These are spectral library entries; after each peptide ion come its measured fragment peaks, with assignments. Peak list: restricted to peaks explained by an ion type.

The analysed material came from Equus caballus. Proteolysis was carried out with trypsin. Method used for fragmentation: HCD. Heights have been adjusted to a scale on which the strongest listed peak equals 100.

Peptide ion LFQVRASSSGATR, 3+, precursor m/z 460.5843
158.0922	21	y(1)-NH3+
165.1028	5	y(3)-H2O++
175.1192	52	y(1)+
233.1648	36	a(2)+
259.1396	13	y(2)-NH3+
276.1332	12	int. FQ
276.1645	6	y(2)+
404.2276	13	y(4)+
438.2222	4	y(9)-NH3++
446.7346	12	y(9)++
491.2563	6	y(5)+
496.2689	25	y(10)++
551.2924	16	y(11)-H2O++
551.7860	24	y(11)-NH3++
560.2969	100	y(11)++
578.2870	15	y(6)+
624.8234	5	y(12)-H2O++
633.8326	77	y(12)++
665.3243	19	y(7)+
736.3561	21	y(8)+
875.4317	12	y(9)-NH3+
974.4956	6	y(10)-NH3+
How sure: confident

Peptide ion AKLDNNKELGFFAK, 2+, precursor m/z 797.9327
147.1131	75	y(1)+
183.1132	16	b(2)-NH3+
200.1396	100	b(2)+
218.1494	70	y(2)+
295.1429	9	int. FF
295.2134	28	b(3)-H2O+
313.2229	34	b(3)+
343.1594	8	int. LDN
352.1661	17	int. GFF
365.2186	46	y(3)+
428.2492	31	b(4)+
512.2880	12	y(4)+
569.3088	47	y(5)+
584.3145	11	y(10)++
682.3892	33	y(6)+
789.4193	15	parent-NH3++
793.4229	9	y(7)-H2O+
811.4338	33	y(7)+
913.4679	11	b(8)+
939.5250	11	y(8)+
1053.5847	11	y(9)+
1282.6393	29	y(11)+
1395.7223	11	y(12)+
How sure: confident